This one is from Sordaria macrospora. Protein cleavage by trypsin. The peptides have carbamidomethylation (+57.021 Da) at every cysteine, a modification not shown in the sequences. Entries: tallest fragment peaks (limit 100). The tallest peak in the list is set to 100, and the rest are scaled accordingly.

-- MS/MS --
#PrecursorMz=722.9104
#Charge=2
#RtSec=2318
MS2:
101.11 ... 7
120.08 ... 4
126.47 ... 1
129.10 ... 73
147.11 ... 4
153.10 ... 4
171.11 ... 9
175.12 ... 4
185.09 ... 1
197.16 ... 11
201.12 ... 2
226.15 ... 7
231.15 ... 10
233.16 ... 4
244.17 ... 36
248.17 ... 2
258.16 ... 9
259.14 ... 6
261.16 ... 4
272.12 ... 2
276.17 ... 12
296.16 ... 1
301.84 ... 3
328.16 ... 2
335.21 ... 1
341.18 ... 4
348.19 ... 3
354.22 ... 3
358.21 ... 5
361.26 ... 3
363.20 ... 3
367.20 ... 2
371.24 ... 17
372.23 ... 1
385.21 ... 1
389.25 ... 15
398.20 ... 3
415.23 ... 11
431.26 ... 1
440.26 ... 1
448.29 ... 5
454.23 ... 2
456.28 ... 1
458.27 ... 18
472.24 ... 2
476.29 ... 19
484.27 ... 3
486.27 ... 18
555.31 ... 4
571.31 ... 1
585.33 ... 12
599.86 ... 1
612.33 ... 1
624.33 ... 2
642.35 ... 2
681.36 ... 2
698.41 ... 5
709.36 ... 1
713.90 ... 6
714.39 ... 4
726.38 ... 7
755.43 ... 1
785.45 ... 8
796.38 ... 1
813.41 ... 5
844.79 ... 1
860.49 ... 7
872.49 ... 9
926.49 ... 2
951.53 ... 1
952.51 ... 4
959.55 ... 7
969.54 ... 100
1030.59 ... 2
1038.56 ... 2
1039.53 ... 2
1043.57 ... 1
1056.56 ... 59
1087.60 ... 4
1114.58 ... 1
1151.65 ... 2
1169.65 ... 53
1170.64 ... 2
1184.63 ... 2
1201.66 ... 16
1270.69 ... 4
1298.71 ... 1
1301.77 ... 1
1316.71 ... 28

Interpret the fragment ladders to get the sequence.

Precursor m/z 722.9104 at 2+ works out to 1443.806 Da neutral mass.

In the y series, reading runs from the C-terminus and begins at water plus a proton (19.018):
y1 147.11: +128.09 = K
y2 244.17: +97.06 = P
y3 358.21: +114.04 = N
y4 415.23: +57.02 = G
y5 486.27: +71.04 = A
y6 585.33: +99.06 = V
y7 698.41: +113.08 = L/I
y8 785.45: +87.04 = S
y9 872.49: +87.04 = S
y10 969.54: +97.05 = P
y11 1056.56: +87.02 = S
y12 1169.65: +113.09 = L/I
y13 1316.71: +147.06 = F
MH+ - last y ion: 128.10 = K

b series, reading in from the N-terminus, initial value a proton (1.007):
b2 276.17: +275.16 = tentatively F + K, order unknown
b3 389.25: +113.08 = L/I
b4 476.29: +87.04 = S
b? 860.49: +384.20 = an unread stretch
b? 959.55: +99.06 = V
b? 1030.59: +71.04 = A
b? 1087.60: +57.01 = G
b? 1201.66: +114.06 = N
b? 1298.71: +97.05 = P
From the final b ion to the full peptide (MH+, water subtracted): 128.09 = K

Spectrum assigned to KFLSPSSLVAGNPK (calc. 1443.809 Da). The mass differences alone cannot distinguish L from I.

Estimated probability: 99%
Peak labels: y1 at 147.11; y2 at 244.17; y3 at 358.21; y4 at 415.23; y5 at 486.27; y6 at 585.33; y7 at 698.41; y8 at 785.45; y9 at 872.49; y10 at 969.54; y11 at 1056.56; y12 at 1169.65; y13 at 1316.71; b2 at 276.17; b3 at 389.25; b4 at 476.29; b8 at 860.49; b9 at 959.55; b10 at 1030.59; b11 at 1087.60; b12 at 1201.66; b13 at 1298.71; y1-H2O at 129.10; y2-H2O at 226.15; y3-NH3 at 341.18; y4-NH3 at 398.20; y10-H2O at 951.53; y10-NH3 at 952.51; y11-H2O at 1038.56; y11-NH3 at 1039.53; y12-H2O at 1151.65; b2-H2O at 258.16; b2-NH3 at 259.14; b3-H2O at 371.24; b3-NH3 at 372.23; b4-H2O at 458.27; b12-NH3 at 1184.63; a1 at 101.11; a2 at 248.17; a3 at 361.26; a4 at 448.29; p-H2O 2+ at 713.90; p-NH3 2+ at 714.39; internal VA at 171.11; internal SP at 185.09; internal LS at 201.12; internal FL-CO at 233.16; internal FL at 261.16; internal SPS at 272.12; internal FLS at 348.19; internal LSPS at 385.21; internal PSSLV at 484.27; internal PSSLVA at 555.31; immonium F at 120.08